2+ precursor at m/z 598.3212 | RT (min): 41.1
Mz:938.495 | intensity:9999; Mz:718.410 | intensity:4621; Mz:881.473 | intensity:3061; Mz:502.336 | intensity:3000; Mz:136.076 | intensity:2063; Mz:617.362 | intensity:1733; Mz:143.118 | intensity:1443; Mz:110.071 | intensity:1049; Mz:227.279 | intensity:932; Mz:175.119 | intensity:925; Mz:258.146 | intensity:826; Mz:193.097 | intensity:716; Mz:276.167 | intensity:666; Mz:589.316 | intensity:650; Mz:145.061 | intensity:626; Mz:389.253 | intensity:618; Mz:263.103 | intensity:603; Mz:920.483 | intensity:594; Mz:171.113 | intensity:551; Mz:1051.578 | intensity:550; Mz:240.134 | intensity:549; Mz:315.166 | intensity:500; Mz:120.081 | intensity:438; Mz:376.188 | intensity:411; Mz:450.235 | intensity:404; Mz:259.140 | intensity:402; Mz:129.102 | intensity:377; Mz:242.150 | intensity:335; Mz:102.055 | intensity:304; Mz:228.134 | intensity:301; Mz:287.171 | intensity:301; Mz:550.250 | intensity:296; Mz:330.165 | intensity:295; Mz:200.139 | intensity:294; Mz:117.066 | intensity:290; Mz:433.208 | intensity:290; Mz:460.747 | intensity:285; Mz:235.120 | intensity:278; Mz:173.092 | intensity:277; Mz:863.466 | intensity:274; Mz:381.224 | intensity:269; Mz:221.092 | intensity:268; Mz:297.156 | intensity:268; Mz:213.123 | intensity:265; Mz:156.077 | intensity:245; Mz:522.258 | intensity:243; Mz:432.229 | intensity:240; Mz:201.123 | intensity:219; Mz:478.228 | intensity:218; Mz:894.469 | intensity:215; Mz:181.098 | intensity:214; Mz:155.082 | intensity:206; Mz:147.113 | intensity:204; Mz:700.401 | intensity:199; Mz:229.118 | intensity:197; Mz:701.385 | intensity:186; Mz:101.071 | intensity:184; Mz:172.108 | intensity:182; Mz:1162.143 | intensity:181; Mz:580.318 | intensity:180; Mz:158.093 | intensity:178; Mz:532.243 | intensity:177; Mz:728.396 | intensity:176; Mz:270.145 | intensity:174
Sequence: SGLGYTDLITR (confident, 99%)
Modified residues: none; Formula: C52H86N14O18; Intensity explained: 79%; Backbone bonds with an ion: 9 of 10; Precursor neutral mass: 1194.628 Da
Annotated peaks: [(117.066, "a(2)"), (136.076, "Y immonium"), (143.118, "internal GL-CO"), (145.061, "b(2)"), (158.093, "y(1)-NH3"), (171.113, "internal GL"), (175.119, "y(1)"), (193.097, "internal GY-CO"), (201.123, "internal DL-CO"), (221.092, "internal GY"), (228.134, "internal GLG"), (229.118, "internal DL"), (240.134, "b(3)-H2O"), (258.146, "b(3)"), (259.140, "y(2)-NH3"), (276.167, "y(2)"), (287.171, "a(4)"), (297.156, "b(4)-H2O"), (315.166, "b(4)"), (330.165, "internal TDL"), (389.253, "y(3)"), (450.235, "a(5)"), (460.747, "y(8)-H2O²⁺"), (478.228, "b(5)"), (502.336, "y(4)"), (589.316, "p-H2O²⁺"), (617.362, "y(5)"), (700.401, "y(6)-H2O"), (701.385, "y(6)-NH3"), (718.410, "y(6)"), (863.466, "y(7)-H2O"), (881.473, "y(7)"), (938.495, "y(8)"), (1051.578, "y(9)")]

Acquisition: The digest was prepared with trypsin. Fragmentation by HCD.